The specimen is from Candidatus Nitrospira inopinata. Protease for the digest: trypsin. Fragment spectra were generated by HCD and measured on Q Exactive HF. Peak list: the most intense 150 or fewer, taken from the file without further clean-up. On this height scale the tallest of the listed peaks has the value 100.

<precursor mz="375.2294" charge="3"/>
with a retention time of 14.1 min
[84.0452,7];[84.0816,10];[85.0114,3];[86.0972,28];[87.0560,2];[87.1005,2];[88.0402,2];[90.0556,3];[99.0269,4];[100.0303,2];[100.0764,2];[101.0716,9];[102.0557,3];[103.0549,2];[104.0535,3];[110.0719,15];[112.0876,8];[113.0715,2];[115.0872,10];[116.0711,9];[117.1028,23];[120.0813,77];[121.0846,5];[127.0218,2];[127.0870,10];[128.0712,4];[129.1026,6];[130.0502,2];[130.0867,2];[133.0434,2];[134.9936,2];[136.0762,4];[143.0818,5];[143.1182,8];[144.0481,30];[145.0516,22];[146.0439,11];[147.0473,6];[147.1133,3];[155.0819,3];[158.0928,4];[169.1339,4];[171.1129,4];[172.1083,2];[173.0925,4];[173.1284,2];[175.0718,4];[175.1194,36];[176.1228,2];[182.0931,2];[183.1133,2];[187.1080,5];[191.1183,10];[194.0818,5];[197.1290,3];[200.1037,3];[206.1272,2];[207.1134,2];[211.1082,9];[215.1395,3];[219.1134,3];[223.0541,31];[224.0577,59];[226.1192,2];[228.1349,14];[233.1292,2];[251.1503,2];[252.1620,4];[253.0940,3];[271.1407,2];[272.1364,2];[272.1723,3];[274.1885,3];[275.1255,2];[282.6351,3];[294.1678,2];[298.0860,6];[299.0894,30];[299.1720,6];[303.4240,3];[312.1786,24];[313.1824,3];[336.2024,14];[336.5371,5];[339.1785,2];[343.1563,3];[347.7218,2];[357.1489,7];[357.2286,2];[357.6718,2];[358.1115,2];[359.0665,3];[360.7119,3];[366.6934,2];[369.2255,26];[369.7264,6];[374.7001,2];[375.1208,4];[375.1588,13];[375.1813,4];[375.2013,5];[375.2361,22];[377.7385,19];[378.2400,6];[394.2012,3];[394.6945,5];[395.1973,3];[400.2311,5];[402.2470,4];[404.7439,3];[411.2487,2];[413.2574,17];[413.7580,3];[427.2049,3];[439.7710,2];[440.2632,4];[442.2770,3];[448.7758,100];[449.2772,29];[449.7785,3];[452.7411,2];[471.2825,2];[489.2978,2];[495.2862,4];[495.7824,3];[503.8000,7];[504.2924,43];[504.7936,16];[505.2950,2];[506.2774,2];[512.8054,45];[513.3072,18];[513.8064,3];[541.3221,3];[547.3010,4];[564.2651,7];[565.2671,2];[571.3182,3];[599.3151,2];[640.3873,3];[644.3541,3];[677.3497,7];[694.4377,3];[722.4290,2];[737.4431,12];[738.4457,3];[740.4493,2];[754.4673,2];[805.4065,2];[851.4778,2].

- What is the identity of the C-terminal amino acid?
  The residue is arginine (R).

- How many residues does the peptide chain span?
  10 residues.

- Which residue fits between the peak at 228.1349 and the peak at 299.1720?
  The gap is 71.0371, which matches alanine (A), residue mass 71.0371.

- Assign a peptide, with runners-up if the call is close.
  VQAAPVRLNR, high, 99%

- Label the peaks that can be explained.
  y8++ = 448.7758; y9++ = 512.8054; y9-NH3++ = 504.2924; y1 = 175.1194; y8++ M+1 = 449.2772; immonium L/I = 86.0972; precursor-H2O+++ = 369.2255; y6++ = 377.7385; y9++ M+1 = 513.3072; y7++ = 413.2574; y9-NH3++ M+1 = 504.7936; b2 = 228.1349; y6-NH3 = 737.4431; b2-NH3 = 211.1082; immonium Q = 101.0716; immonium R-NH3 = 112.0876; immonium Q-NH3 = 84.0452; y6++ M+1 = 378.2400; b3 = 299.1720; y8-NH3++ = 440.2632; y1-NH3 = 158.0928; y3 = 402.2470; y5-NH3 = 640.3873; y4-NH3 = 541.3221; y8++ M+2 = 449.7785; y7-NH3++ = 404.7439; y7++ M+1 = 413.7580; y6-NH3 M+1 = 738.4457; a7 = 694.4377; y9++ M+2 = 513.8064; b7 = 722.4290; immonium N = 87.0560; y1 M+1 = 176.1228; int QAA = 271.1407; immonium L/I M+1 = 87.1005; y6 = 754.4673; y2-NH3 = 272.1364; y9-NH3++ M+2 = 505.2950
Probable second peptide in the scan: FAVQIHDHR, charge 3, m/z 374.87; its peaks: b2 = 219.1134; y2 = 312.1786; y3 = 427.2049; y4 = 564.2651; y5 = 677.3497; y6 = 805.4065